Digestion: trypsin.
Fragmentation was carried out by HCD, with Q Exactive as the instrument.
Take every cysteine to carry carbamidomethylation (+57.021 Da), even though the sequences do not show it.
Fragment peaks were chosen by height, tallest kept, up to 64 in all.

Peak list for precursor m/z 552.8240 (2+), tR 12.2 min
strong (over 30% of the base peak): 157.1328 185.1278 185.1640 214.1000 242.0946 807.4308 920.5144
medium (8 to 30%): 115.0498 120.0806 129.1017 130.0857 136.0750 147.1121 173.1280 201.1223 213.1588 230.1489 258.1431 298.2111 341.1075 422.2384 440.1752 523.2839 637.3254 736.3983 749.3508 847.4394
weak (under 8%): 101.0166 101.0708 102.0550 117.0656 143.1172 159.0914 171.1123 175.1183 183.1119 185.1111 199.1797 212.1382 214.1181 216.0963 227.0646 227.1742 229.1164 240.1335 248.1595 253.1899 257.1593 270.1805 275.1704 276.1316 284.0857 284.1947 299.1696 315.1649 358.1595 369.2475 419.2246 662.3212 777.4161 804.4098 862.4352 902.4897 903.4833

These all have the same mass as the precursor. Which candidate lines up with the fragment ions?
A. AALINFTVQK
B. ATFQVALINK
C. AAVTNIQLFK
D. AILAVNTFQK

AILAVNTFQK, listed as D. Number of matched b and y ions: 4 for A, 1 for B, 1 for C and 11 for D.

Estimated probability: 0.99
Peaks accounted for: 101.0708 = Q immonium; 120.0806 = F immonium; 129.1017 = y1-H2O; 130.0857 = y1-NH3; 143.1172 = AV-CO internal; 147.1121 = y1; 157.1328 = a2; 171.1123 = AV internal; 185.1278 = b2; 199.1797 = IL-CO internal; 214.1181 = VN internal; 216.0963 = NT internal; 227.1742 = IL internal; 257.1593 = y2-H2O; 258.1431 = y2-NH3; 275.1704 = y2; 276.1316 = FQ internal; 284.1947 = LAV internal; 298.2111 = b3; 315.1649 = VNT internal; 369.2475 = b4; 422.2384 = y3; 523.2839 = y4; 637.3254 = y5; 736.3983 = y6; 807.4308 = y7; 903.4833 = y8-NH3; 920.5144 = y8